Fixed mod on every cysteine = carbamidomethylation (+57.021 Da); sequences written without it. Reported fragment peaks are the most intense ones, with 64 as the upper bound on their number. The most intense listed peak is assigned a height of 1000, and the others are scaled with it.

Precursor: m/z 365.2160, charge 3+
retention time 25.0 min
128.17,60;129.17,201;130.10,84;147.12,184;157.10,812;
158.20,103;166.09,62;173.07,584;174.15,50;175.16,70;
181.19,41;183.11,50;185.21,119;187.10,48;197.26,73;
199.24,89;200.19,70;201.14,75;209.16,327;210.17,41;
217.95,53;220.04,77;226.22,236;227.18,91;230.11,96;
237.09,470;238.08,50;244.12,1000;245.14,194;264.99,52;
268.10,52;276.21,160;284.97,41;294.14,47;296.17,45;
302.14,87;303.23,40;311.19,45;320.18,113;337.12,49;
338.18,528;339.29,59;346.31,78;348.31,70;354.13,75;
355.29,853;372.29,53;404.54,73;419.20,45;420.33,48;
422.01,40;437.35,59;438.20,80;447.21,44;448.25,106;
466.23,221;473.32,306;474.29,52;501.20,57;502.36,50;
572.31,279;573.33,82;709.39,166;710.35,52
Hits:
- ALTVHVTQPK	99%
Modifications: none
Chemical formula: C49H84N14O14
Calculated monoisotopic mass: 1092.6291 Da
Mass error: -2.7 ppm
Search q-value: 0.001
Protein: Prosaposin (PSAP, P07602)
Measured neutral mass: 1092.626 Da
Cleavage: one end was not made by the enzyme
Ions assigned:
y1 147.12
y2 244.12
y3 372.29
y4 473.32
y5 572.31
y6 709.39
y6^2+ 355.29
b2 185.21
b6^2+ 311.19
y1-H2O 129.17
y2-H2O 226.22
b6-H2O^2+ 302.14
a2 157.10
y4^2+ or y6^3+ 237.09
y5 iso1 573.33
y6 iso1 710.35

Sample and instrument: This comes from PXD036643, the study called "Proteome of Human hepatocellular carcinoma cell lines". In terms of species, the sample is from Homo sapiens. Conditions of this sample: run type: fraction series; strain: HCCLM3; material: cultured cells; health: hepatocellular carcinoma; medium: DMEM with 10% fetal bovine serum; extract: whole-cell lysate tryptic peptides, high-pH reversed-phase fractionated; fraction: 4. Protease for the digest: trypsin. Recorded with HCD fragmentation (instrument: Q Exactive HF). Expect fragment mass errors of up to 0.5 m/z.